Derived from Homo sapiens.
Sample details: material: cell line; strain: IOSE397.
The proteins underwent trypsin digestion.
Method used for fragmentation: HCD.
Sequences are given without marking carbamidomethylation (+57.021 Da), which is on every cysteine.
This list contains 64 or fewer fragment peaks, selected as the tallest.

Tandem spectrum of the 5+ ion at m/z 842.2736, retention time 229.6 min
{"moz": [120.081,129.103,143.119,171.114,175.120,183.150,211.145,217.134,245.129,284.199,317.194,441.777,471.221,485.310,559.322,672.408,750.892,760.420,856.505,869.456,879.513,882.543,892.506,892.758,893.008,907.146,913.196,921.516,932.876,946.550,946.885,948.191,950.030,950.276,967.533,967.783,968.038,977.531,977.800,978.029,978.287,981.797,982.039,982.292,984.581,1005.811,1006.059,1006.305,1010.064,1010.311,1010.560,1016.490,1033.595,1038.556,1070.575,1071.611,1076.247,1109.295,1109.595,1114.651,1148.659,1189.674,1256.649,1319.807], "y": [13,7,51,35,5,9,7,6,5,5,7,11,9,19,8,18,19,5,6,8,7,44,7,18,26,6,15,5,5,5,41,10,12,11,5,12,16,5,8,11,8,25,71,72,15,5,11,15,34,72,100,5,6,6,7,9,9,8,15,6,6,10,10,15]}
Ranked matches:
#1 AVLGANDPEKNFLTTAIRPHGIFGPRDPQLVPILIEAAR (99%)
PTMs: none
Formula: C191H308N54O53
Monoisotopic mass: 4206.3066 Da
Precursor mass error: +5.9 ppm
Source protein: Sterol-4-alpha-carboxylate 3-dehydrogenase, decarboxylating (NSDHL, Q15738)
Species: Homo sapiens
Neutral mass: 4206.332 Da
Stretches of unproven order: A1-V2, G4-D7, P8-K10, A16-R18, P19-I22, F23-D27, P28-Q29, P32-I33, I35-E36
Peaks accounted for: {"120.081": "immonium F", "143.119": "a2", "171.114": "b2", "175.120": "y1", "284.199": "b3", "317.194": "y3", "441.777": "y8²⁺", "559.322": "y5", "672.408": "y6", "869.456": "b17-H2O²⁺", "879.513": "y24³⁺", "882.543": "y8", "913.196": "y25³⁺", "946.550": "y17²⁺", "946.885": "y26³⁺", "984.581": "y27³⁺", "1033.595": "y28³⁺", "1038.556": "b29³⁺", "1071.611": "y29³⁺", "1076.247": "b30³⁺", "1148.659": "y21²⁺", "1189.674": "y32³⁺", "1319.807": "y12"}